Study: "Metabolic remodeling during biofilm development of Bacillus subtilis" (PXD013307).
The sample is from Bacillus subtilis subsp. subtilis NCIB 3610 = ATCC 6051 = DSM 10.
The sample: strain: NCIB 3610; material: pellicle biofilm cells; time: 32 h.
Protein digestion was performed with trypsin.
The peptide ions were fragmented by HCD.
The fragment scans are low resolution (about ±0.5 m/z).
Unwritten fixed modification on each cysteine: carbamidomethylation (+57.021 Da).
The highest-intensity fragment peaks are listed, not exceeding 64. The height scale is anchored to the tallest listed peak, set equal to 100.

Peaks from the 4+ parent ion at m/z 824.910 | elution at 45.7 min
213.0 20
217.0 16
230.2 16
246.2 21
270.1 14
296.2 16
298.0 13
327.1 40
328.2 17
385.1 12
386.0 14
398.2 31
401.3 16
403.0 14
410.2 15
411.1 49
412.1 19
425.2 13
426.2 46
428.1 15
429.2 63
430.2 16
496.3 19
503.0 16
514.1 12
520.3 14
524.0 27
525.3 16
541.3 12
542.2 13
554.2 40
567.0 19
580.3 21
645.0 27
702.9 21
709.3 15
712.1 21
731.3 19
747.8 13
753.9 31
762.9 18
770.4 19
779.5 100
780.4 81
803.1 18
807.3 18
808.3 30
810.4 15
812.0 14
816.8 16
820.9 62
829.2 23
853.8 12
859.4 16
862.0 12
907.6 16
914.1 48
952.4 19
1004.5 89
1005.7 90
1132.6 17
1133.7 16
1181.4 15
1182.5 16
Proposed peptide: QTDTIYFTSHMDTVVPGN[+0.9840]GVKPVVENGYVK
P(correct): 0.90
Also possible: none close
Modified residues: deamidation on N18 | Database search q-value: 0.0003 | Taxon: Bacillus subtilis | Observed mass: 3295.611 Da | Stretches of unproven order: Q1-T2, D3-F7, T8-V14, P16-N18, G19-V20, N26-Y28, V29-K30
Interpreted peaks:
| m/z | ion |
|---|---|
| 246.2 | y2 |
| 580.3 | y5 |
| 709.3 | y6 |
| 808.3 | y7 |
| 907.6 | y8 |
| 1004.5 | y9 |
| 503.0 | y9^2 |
| 1132.6 | y10 |
| 567.0 | y10^2 |
| 645.0 | y12^2 |
| 779.5 | y15^2 |
| 829.2 | y16^2 |
| 810.4 | y23^3 |
| 230.2 | b2 |
| 213.0 | b2-17 |
| 327.1 | b3-18 |
| 428.1 | b4-18 |
| 429.2 | b4-17 |
| 541.3 | b5-18 |
| 542.2 | b5-17 |
| 952.4 | b8-18 |
| 430.2 | b4-17 M+1 |
| 1133.7 | y10 M+1 |